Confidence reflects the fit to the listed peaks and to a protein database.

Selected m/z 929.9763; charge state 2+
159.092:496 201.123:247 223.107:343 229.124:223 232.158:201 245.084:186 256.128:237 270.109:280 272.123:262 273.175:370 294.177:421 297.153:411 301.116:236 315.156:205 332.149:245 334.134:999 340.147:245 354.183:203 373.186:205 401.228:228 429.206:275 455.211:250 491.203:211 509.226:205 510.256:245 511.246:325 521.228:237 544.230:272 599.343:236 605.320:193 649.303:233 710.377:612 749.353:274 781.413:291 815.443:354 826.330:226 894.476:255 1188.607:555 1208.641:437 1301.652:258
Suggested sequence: YSTWIGGSILASLDTFK, probability 85%
Modified residues: none
Chemical formula: C87H131N19O26
Theoretical neutral mass: 1857.9513 Da
Explained intensity: 35%
Bond coverage: 6 of 16
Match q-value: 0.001
Residues whose order the peaks leave open: Y1-I5, G6-I9, S12-L13, D14-T15, F16-K17
Assigned peaks: 334.134 -> b(3)-18; 710.377 -> y(6); 159.092 -> W immonium; 1208.641 -> y(12); 294.177 -> y(2); 223.107 -> a(2); 781.413 -> y(7); 894.476 -> y(8); 510.256 -> y(4); 605.320 -> y(5)-18

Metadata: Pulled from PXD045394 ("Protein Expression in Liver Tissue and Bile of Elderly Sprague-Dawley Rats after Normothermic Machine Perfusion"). Sample from Rattus norvegicus. Recorded for this sample: strain: Sprague-Dawley; material: liver tissue. Proteolysis was carried out with trypsin. Acquired on impact II.